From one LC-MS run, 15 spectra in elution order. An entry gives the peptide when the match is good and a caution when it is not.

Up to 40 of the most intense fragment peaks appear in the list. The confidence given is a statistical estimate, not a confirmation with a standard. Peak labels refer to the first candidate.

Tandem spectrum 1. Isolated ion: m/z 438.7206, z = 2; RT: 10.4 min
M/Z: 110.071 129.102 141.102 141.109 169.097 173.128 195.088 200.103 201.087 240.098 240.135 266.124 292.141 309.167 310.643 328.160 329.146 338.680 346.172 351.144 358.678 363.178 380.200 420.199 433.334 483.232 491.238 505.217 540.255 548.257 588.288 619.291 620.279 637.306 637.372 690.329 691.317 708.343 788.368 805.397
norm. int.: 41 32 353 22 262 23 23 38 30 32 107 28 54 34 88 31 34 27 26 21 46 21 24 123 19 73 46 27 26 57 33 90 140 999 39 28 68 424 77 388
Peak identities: 346.17 [y3 +QQA]; 483.23 [y4 +H]; 540.26 [y5 +G]; 637.31 [y6 +P]; 708.34 [y7 +A]; 805.40 [y8 +P]; 169.10 [b2 +AP]; 240.14 [b3 +A]; 200.10 [y2-H2O]; 201.09 [y2-NH3]; 328.16 [y3-H2O]; 329.15 [y3-NH3]; 620.28 [y6-NH3]; 310.64 [y6-NH3++]; 691.32 [y7-NH3]; 788.37 [y8-NH3]; 141.10 [a2]; 195.09 [internal GH]; 266.12 [internal HQ]; 292.14 [internal PGH]; 363.18 [internal APGH]; 420.20 [internal PGHQ]; 548.26 [internal PGHQQ]; 588.29 [internal PAPGHQ]; 110.07 [immonium H]
Best candidate: APAPGHQQA [0.99]
Intensity explained: 87% | Bond coverage: 6 of 8 | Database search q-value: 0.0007 | Observed mass: 875.427 Da

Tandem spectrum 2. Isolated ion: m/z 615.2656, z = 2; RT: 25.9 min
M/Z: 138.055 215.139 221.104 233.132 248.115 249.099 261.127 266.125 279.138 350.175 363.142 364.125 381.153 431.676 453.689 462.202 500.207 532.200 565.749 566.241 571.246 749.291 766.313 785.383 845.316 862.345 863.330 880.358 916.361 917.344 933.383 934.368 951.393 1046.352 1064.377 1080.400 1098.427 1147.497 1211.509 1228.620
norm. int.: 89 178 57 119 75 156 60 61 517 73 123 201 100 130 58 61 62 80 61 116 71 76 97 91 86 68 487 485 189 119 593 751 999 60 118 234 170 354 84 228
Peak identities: 279.14 [y2 +M[+15.9949]L]; 350.18 [y3 +A]; 266.13 [b2 +QH]; 381.15 [b3 +D]; 766.31 [b7]; 880.36 [b8 +N]; 951.39 [b9 +A]; 1098.43 [b10 +M[+15.9949]]; 215.14 [y2-CH4SO]; 261.13 [y2-H2O]; 785.38 [y8-CH4SO]; 248.12 [b2-H2O]; 249.10 [b2-NH3]; 363.14 [b3-H2O]; 364.13 [b3-NH3]; 749.29 [b7-NH3]; 862.35 [b8-H2O]; 863.33 [b8-NH3]; 431.68 [b8-H2O++]; 933.38 [b9-H2O]; 934.37 [b9-NH3]; 571.25 [internal PSSNNA]
Best candidate: QHDPSSNNAM[+15.9949]L [0.99]
Intensity explained: 72% | Bond coverage: 6 of 10 | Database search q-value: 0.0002 | Observed mass: 1228.517 Da

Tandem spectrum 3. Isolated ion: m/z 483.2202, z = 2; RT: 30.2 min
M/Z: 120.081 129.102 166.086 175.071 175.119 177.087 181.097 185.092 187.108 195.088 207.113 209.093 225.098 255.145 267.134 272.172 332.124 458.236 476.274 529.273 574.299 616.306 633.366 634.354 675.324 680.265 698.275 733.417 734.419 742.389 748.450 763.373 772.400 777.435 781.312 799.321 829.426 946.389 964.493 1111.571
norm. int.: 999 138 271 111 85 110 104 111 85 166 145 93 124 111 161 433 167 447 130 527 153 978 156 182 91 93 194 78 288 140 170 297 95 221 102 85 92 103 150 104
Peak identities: 175.12 [y1 +R]; 272.17 [y2 +P]; 458.24 [y4 +GE]; 529.27 [y5 +A]; 616.31 [y6 +S]; 763.37 [y7 +F]; 255.15 [y2-NH3]; 332.12 [b3-H2O]; 175.07 [a2]; 120.08 [immonium F]
Best candidate: DSFSAGEPR [0.99]
Intensity explained: 50% | Bond coverage: 6 of 8 | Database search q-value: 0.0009 | Observed mass: 964.426 Da

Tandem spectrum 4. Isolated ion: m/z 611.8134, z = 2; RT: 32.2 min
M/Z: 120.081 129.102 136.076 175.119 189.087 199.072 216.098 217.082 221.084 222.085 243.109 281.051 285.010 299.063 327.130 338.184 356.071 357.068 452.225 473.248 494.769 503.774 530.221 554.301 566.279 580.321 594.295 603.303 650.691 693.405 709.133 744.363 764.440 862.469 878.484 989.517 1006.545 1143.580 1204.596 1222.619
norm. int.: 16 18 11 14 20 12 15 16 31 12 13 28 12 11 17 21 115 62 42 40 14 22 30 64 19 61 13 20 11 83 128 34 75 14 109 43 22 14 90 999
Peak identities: 175.12 [y1 +R]; 338.18 [y2 +Y]; 452.23 [y3 +N]; 580.32 [y4 +K]; 693.41 [y5 +L]; 764.44 [y6 +A]; 878.48 [y7 +N]; 1006.55 [y8 +Q]; 503.77 [y8++]; 554.30 [y9++ +T]; 217.08 [b2 +DT]; 530.22 [b5 +QNA]; 989.52 [y8-NH3]; 199.07 [b2-H2O]; 327.13 [b3-H2O]; 189.09 [a2]; 603.30 [prec-NH3++]; 1222.62 [prec]; 136.08 [immonium Y]
Best candidate: DTQNALKNYR [0.99]
Intensity explained: 70% | Bond coverage: 9 of 9 | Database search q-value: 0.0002 | Observed mass: 1221.612 Da

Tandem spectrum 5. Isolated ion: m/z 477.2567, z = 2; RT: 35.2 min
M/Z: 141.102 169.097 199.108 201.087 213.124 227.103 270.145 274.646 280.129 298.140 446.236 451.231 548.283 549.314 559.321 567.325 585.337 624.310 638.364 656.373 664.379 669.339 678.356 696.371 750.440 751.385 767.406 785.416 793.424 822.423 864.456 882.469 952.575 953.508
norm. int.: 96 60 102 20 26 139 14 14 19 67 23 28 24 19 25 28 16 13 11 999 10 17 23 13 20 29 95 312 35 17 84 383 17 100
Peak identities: 446.24 [y4]; 559.32 [y5 +L]; 656.37 [y6 +P]; 785.42 [y7 +E]; 882.47 [y8 +P]; 169.10 [b2 +AP]; 298.14 [b3 +E]; 664.38 [b6 +PLR]; 864.46 [b8 +AE]; 201.09 [y2-H2O]; 638.36 [y6-H2O]; 767.41 [y7-H2O]; 280.13 [b3-H2O]; 141.10 [a2]; 270.15 [a3]; 953.51 [prec]; 199.11 [internal PE-CO]; 227.10 [internal PE]; 567.33 [internal PLRAE]
Best candidate: APEPLRAEA [0.99]
Intensity explained: 89% | Bond coverage: 7 of 8 | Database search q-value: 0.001 | Observed mass: 952.499 Da

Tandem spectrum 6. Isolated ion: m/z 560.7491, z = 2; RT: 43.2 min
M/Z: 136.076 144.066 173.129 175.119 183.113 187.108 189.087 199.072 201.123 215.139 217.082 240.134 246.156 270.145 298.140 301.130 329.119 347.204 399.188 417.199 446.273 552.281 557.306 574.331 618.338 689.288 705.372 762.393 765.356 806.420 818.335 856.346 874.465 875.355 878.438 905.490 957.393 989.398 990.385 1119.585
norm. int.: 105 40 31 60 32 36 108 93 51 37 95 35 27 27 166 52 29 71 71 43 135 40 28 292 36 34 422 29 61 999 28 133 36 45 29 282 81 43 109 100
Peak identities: 301.13 [b2 +YH]; 689.29 [b6]; 818.34 [b7 +E]; 875.36 [b8 +G]; 989.40 [b9 +N]; 136.08 [immonium Y]
Best candidate: YHVSDSEGNL [0.90]
Intensity explained: 7% | Bond coverage: 5 of 9 | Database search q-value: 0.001 | Observed mass: 1119.484 Da
Another precursor seems to contribute: DTVTMQVTAR, 2+, precursor 561.29. Ions: 175.12 [y1]; 217.08 [b2]; 246.16 [y2]; 347.20 [y3]; 417.20 [b4]; 446.27 [y4]; 574.33 [y5]; 705.37 [y6]; 806.42 [y7]; 905.49 [y8]

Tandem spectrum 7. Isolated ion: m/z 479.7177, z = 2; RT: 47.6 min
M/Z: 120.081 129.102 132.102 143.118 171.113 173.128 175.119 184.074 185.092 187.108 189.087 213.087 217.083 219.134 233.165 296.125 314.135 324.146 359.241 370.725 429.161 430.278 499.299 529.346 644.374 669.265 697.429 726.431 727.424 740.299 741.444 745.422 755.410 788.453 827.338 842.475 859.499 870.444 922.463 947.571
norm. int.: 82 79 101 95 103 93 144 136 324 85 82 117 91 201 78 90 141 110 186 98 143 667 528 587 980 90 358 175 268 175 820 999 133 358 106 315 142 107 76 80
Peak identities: 132.10 [y1 +L]; 219.13 [y2 +S]; 324.15 [b2 +WH]; 669.27 [b5 +SEE]; 740.30 [b6 +A]; 827.34 [b7 +S]
Best candidate: WHSEEASL [0.90]
Intensity explained: 8% | Bond coverage: 4 of 7 | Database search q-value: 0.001 | Observed mass: 957.421 Da
Another precursor seems to contribute: DPTDVAALR, 2+, precursor 479.25. Ions: 175.12 [y1]; 213.09 [b2]; 314.14 [b3]; 359.24 [y3]; 429.16 [b4]; 430.28 [y4]; 529.35 [y5]; 644.37 [y6]; 745.42 [y7]; 842.48 [y8]

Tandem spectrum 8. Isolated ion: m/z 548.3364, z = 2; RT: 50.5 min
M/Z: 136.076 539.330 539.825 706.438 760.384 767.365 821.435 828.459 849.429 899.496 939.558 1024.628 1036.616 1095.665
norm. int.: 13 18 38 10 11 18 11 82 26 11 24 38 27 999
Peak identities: 939.56 [y9]; 706.44 [b6-NH3]; 539.33 [prec-H2O++]; 539.83 [prec-NH3++]; 1095.67 [prec]
Best candidate: RPSLLRPVSA [0.60]
Observed mass: 1094.658 Da

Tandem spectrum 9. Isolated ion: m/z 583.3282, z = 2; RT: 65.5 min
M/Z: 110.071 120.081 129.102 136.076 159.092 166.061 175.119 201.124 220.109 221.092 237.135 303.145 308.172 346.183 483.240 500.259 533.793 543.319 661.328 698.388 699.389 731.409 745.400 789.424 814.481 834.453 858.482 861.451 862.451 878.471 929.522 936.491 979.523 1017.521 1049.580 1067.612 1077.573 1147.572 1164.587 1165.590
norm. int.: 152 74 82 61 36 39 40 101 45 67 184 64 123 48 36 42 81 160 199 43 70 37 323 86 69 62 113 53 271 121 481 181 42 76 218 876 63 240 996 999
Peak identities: 745.40 [y6]; 858.48 [y7 +I]; 929.52 [y8 +A]; 533.79 [y9++ +H]; 237.14 [b2 +VH]; 308.17 [b3 +A]; 110.07 [immonium H]; 159.09 [immonium W]
Best candidate: VHAIPLRSSW [0.90]
Intensity explained: 21% | Bond coverage: 4 of 9 | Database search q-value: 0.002 | Observed mass: 1164.642 Da

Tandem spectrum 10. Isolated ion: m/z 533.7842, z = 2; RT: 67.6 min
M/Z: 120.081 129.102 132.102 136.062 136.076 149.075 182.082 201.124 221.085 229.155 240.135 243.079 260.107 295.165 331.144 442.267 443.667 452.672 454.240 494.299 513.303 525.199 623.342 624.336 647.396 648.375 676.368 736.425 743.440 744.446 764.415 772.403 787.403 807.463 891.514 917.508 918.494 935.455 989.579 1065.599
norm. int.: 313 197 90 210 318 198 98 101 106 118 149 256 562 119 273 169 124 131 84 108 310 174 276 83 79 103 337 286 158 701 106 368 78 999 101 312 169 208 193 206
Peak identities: 132.10 [y1 +I]; 295.17 [y2 +Y]; 494.30 [y4 +KA]; 623.34 [y5 +E]; 736.43 [y6 +L]; 807.46 [y7 +A]; 260.11 [b2 +MQ]; 331.14 [b3 +A]; 772.40 [b7]; 917.51 [y8-H2O]; 918.49 [y8-NH3]; 243.08 [b2-NH3]; 442.27 [internal ALEK]; 136.08 [immonium Y]
Best candidate: MQALEKAYI [0.99]
Intensity explained: 48% | Bond coverage: 6 of 8 | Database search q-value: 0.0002 | Observed mass: 1065.554 Da

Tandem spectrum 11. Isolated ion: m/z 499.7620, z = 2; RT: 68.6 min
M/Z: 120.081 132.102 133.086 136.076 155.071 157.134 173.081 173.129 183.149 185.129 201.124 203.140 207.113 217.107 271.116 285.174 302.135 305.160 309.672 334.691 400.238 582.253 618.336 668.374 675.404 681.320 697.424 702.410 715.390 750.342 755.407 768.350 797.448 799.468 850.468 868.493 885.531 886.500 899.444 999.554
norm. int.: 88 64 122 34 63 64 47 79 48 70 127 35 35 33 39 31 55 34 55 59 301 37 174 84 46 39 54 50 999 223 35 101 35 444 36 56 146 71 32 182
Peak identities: 132.10 [y1 +L]; 582.25 [b5]; 681.32 [b6 +V]; 768.35 [b7 +S]; 750.34 [b7-H2O]
Best candidate: THLDDVSVL [0.90]
Intensity explained: 11% | Bond coverage: 4 of 8 | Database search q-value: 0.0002 | Observed mass: 997.509 Da

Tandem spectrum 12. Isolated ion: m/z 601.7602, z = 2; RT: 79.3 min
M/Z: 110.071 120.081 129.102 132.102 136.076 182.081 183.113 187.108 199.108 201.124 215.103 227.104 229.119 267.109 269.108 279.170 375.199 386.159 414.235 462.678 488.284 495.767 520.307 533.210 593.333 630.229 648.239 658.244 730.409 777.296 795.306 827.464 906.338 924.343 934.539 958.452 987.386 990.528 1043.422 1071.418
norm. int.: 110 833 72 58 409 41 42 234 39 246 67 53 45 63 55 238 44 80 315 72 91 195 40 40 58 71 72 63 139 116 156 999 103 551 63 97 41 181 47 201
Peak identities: 132.10 [y1 +I]; 279.17 [y2 +F]; 267.11 [b2 +EH]; 533.21 [b4 +HE]; 648.24 [b5 +D]; 795.31 [b6 +F]; 924.34 [b7 +E]; 462.68 [b7++]; 1071.42 [b8 +F]; 386.16 [b3-H2O]; 630.23 [b5-H2O]; 777.30 [b6-H2O]; 906.34 [b7-H2O]; 1043.42 [a8]; 110.07 [immonium H]; 120.08 [immonium F]
Best candidate: EHHEDFEFI [0.99]
Intensity explained: 44% | Bond coverage: 6 of 8 | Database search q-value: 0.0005 | Observed mass: 1201.506 Da

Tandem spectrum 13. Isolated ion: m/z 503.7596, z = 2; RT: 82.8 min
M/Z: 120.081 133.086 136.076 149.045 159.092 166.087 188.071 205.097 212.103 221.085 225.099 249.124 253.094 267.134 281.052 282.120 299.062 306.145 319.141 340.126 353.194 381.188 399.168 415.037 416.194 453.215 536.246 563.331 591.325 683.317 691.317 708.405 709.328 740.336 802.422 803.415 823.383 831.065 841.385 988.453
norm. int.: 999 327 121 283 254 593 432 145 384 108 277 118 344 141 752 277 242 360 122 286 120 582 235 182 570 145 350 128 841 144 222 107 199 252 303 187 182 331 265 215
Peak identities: 205.10 [y1 +W]; 319.14 [y2 +N]; 416.19 [y3 +P]; 225.10 [b2 +SH]; 282.12 [b3 +G]; 381.19 [b4 +V]; 591.33 [b6 +PL]; 802.42 [b8 +PN]; 399.17 [y3-NH3]; 353.19 [a4]; 563.33 [a6]; 159.09 [immonium W]
Best candidate: SHGVPLPNW [0.99]
Intensity explained: 32% | Bond coverage: 6 of 8 | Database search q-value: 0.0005 | Observed mass: 1005.505 Da
Another precursor seems to contribute: DHSPVFGTF, 2+, precursor 503.74. Ions: 166.09 [y1]; 253.09 [b2]; 267.13 [y2]; 340.13 [b3]; 536.25 [b5]; 683.32 [b6]; 740.34 [b7]; 841.39 [b8]

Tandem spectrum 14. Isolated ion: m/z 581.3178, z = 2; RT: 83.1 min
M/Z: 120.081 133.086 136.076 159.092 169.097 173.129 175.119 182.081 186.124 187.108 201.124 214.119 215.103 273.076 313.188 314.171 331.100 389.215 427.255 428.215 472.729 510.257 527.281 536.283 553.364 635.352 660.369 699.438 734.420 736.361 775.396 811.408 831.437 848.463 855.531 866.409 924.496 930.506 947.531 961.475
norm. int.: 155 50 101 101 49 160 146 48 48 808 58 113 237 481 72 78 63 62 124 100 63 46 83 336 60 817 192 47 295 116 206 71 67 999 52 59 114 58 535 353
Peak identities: 175.12 [y1 +R]; 389.22 [y3 +VD]; 536.28 [y4 +F]; 635.35 [y5 +V]; 734.42 [y6 +V]; 848.46 [y7 +N]; 947.53 [y8 +V]; 215.10 [b2 +DV]; 314.17 [b3 +V]; 428.22 [b4 +N]; 527.28 [b5 +V]; 831.44 [y7-NH3]; 930.51 [y8-NH3]; 510.26 [b5-NH3]; 187.11 [a2]; 186.12 [internal VN-CO]; 214.12 [internal VN]; 313.19 [internal VVN]; 120.08 [immonium F]
Best candidate: DVVNVVFVDR [0.99]
Intensity explained: 66% | Bond coverage: 7 of 9 | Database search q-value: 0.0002 | Observed mass: 1160.621 Da

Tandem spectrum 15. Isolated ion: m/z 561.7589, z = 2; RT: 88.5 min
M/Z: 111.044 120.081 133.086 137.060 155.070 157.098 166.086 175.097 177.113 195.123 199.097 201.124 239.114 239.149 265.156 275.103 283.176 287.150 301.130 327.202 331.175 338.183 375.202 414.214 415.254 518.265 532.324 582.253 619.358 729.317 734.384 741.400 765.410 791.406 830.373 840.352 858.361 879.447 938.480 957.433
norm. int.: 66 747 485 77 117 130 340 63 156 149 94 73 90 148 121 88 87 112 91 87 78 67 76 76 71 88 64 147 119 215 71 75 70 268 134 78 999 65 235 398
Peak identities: 166.09 [y1 +F]; 265.16 [y2 +V]; 239.11 [b2 +TH]; 338.18 [b3 +V]; 582.25 [b5 +DE]; 729.32 [b6 +F]; 858.36 [b7 +E]; 957.43 [b8 +V]; 840.35 [b7-H2O]; 830.37 [a7]; 120.08 [immonium F]
Best candidate: THVDEFEVF [0.99]
Intensity explained: 50% | Bond coverage: 6 of 8 | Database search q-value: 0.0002 | Observed mass: 1121.503 Da

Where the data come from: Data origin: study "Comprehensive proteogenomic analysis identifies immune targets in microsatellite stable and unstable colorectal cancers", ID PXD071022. Organism(s): Homo sapiens. Sample conditions: material: primary tumor tissue (colon); clinical group: colorectal adenocarcinoma; extract: HLA class I peptides (W6/32 immunoprecipitation). Proteolytic digestion was not part of the sample preparation. Recorded on Orbitrap Ascend.